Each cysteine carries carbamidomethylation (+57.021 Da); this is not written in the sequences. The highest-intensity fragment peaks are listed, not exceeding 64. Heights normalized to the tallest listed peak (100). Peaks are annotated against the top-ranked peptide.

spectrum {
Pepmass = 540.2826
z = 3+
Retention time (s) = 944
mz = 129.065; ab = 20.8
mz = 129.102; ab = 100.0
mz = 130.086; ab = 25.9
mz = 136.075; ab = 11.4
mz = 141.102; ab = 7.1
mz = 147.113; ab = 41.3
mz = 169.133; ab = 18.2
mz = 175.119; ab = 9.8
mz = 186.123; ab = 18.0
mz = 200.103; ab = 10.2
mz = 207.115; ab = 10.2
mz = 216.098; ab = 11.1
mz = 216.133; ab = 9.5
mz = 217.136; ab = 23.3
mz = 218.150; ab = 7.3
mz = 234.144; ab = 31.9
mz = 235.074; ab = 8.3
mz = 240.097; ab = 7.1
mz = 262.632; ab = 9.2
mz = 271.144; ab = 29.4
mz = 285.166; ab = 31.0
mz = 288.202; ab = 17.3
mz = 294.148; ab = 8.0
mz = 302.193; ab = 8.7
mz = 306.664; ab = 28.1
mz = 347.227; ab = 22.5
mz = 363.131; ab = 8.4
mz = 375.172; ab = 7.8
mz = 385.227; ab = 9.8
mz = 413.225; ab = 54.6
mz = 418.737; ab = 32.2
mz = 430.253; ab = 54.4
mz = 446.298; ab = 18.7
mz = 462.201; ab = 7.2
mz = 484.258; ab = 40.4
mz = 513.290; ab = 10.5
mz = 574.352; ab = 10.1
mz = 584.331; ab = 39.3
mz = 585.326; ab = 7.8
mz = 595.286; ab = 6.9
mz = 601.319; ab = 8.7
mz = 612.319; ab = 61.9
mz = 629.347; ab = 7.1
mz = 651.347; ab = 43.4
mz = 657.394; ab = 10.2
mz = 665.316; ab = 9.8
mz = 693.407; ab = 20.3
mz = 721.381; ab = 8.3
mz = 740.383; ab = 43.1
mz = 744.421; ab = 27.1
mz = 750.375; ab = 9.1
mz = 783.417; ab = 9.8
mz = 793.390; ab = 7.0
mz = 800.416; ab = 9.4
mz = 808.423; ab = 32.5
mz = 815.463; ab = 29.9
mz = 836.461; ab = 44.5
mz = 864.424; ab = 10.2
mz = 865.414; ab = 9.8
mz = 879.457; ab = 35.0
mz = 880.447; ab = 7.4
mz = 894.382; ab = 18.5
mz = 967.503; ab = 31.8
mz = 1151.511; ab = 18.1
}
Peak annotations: 147.113 = y1; 234.144 = y2; 347.227 = y3; 446.298 = y4; 574.352 = y5; 721.381 = y6; 808.423 = y7; 879.457 = y8; 285.166 = b2; 413.225 = b3; 207.115 = b3++; 271.144 = b4++; 612.319 = b5; 306.664 = b5++; 740.383 = b6; 129.102 = y1-H2O; 130.086 = y1-NH3; 216.133 = y2-H2O; 657.394 = y6-CH4SO; 744.421 = y7-CH4SO; 815.463 = y8-CH4SO; 262.632 = b4-NH3++; 595.286 = b5-NH3; 880.447 = b8-H2O; 385.227 = a3; 363.131 = int SM(+15.99)Q; 462.201 = int SM(+15.99)QV
Match: RQQQAQASM(+15.99)QVLSK
Estimated probability: 99%
Competing matches: none found
Modifications: oxidation on M9
Molecular formula: C65H115N23O23S
Calculated mass: 1617.8257 Da
Precursor error: +0.2 ppm
Bonds covered: 12 of 13
Order not shown by the fragments: R1-Q2

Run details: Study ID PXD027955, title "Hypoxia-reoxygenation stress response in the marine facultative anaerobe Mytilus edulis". Organism of origin: Mytilus edulis. Recorded for this sample: material: digestive gland mitochondria; extract: phosphoprotein enrichment; treatment: hypoxia-reoxygenation (10 min anoxia, 15 min reoxygenation). Proteolytic enzyme: trypsin. Measurements were performed with Q Exactive as the instrument.